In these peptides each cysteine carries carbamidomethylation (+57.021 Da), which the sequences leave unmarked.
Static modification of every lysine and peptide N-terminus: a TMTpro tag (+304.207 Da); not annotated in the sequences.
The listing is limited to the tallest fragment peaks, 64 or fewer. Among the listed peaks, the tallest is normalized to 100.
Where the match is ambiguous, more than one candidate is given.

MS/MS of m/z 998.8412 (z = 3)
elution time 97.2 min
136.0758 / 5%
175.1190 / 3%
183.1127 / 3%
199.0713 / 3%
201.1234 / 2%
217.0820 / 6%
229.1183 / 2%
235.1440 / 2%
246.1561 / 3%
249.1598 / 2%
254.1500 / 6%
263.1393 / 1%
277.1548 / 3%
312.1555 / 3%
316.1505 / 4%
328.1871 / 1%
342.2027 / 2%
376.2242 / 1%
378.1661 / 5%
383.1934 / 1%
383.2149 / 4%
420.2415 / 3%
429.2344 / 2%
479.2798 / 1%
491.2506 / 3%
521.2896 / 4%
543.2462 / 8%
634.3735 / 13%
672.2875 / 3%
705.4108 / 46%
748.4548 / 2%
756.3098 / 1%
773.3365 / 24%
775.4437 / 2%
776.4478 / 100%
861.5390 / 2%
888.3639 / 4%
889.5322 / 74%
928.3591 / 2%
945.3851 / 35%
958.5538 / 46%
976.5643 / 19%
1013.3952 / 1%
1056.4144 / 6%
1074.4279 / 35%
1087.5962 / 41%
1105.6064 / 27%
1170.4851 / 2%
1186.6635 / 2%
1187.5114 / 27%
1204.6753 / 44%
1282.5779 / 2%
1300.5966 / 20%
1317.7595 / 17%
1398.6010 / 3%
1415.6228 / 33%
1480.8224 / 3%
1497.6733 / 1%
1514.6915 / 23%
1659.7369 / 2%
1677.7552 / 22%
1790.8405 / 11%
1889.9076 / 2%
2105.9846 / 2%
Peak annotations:
  175.1190 y1 +R
  246.1561 y2 +A
  383.2149 y3 +H
  543.2462 y4 +C
  672.2875 y5 +E
  773.3365 y6 +T
  888.3639 y7 +D
  945.3851 y8 +G
  1074.4279 y9 +E
  1187.5114 y10 +L
  1300.5966 y11 +L
  1415.6228 y12 +D
  1514.6915 y13 +V
  1677.7552 y14 +Y
  1790.8405 y15 +L
  1889.9076 y16 +V
  2105.9846 y18 +SE
  420.2415 b1 +D
  521.2896 b2 +T
  634.3735 b3 +L
  705.4108 b4 +A
  776.4478 b5 +A
  889.5322 b6 +I
  976.5643 b7 +S
  1105.6064 b8 +E
  1204.6753 b9 +V
  1317.7595 b10 +L
  1480.8224 b11 +Y
  756.3098 y6-NH3
  378.1661 y6-H2O++
  928.3591 y8-NH3
  1056.4144 y9-H2O
  1170.4851 y10-NH3
  1282.5779 y11-H2O
  1398.6010 y12-NH3
  1497.6733 y13-NH3
  1659.7369 y14-H2O
  958.5538 b7-H2O
  1087.5962 b8-H2O
  1186.6635 b9-H2O
  748.4548 a5
  861.5390 a6
  183.1127 int. IS-H2O
  199.0713 int. SE-H2O
  201.1234 int. IS
  217.0820 int. SE
  229.1183 int. EV
  235.1440 int. YV-CO
  249.1598 int. LY-CO
  263.1393 int. YV
  277.1548 int. LY
  316.1505 int. SEV
  328.1871 int. VDL
  342.2027 int. EVL
  376.2242 int. VLY
  429.2344 int. ISEV
  491.2506 int. LYVD
  136.0758 imm. Y
Proposed peptides:
1) DTLAAISEVLYVDLLEGDTECHAR [99%]
Formula: C123[13C]7H209N31[15N]2O45S | Monoisotopic mass: 2993.4977 Da | Intensity explained: 98% | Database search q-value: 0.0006 | Order not fixed by the main ion series: none

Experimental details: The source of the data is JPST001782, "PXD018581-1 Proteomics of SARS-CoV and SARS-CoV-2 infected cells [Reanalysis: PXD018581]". Samples were multiplexed with TMT labelling, so each run holds several conditions. Conditions of this sample: organism: Homo sapiens; strain: H1299; material: cells. Cleavage enzyme: trypsin. Note that the instrument was Q Exactive HF-X.